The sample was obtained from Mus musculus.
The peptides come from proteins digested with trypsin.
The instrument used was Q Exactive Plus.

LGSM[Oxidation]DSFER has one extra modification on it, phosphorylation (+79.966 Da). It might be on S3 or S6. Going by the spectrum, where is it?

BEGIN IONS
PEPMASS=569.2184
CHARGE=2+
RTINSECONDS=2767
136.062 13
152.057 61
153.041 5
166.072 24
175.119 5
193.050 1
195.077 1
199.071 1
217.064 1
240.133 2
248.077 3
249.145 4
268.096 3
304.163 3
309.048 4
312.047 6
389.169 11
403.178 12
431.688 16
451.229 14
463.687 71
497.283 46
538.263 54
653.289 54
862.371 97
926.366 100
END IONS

With the modification on S3 there is a fit to y(4) at 538.263 and y(5) at 653.289; with it on S6 there is not. S3 carries the modification: LGS[Phospho]M[Oxidation]DSFER.

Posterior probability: 0.99
What each peak is: y(1) (175.119), b(3)-H3PO4 (240.133), y(2) (304.163), y(3) (451.229), y(8)-H3PO4++ (463.687), y(4) (538.263), y(5) (653.289), y(8)-H3PO4 (926.366)